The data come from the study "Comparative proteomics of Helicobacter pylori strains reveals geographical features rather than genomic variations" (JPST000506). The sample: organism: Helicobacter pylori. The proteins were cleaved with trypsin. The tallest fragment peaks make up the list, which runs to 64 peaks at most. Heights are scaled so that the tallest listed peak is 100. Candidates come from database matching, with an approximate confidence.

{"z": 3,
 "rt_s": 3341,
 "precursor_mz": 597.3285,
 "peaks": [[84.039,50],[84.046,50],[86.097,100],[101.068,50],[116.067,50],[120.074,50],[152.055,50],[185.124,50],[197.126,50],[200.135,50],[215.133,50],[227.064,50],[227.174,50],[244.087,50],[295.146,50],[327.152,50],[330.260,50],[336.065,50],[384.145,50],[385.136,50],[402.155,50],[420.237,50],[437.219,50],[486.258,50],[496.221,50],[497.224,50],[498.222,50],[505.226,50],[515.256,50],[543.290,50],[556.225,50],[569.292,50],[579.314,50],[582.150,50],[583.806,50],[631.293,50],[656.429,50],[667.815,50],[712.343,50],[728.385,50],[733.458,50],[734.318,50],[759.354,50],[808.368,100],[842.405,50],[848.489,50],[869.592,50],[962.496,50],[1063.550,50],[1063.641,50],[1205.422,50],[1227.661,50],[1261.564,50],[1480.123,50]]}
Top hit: QSADIVITNDSLSSLVK
Match probability: 90%
PTMs: none
Monoisotopic mass: 1788.9469 Da
Share of listed intensity explained: 21%
Protein match: Cadmium, zinc and cobalt-transporting ATPase (cadA, Q9ZL53)
Neutral mass: 1788.964 Da
Stretches of unproven order: Q1-D4, V6-I7, S11-K17
Annotation:
733.458 y7+
848.489 y8+
962.496 y9+
1063.550 y10+
402.155 b4+
515.256 b5+
384.145 b4-H2O+
385.136 b4-NH3+
498.222 b5-NH3+
84.046 imm. Q-NH3
86.097 imm. L/I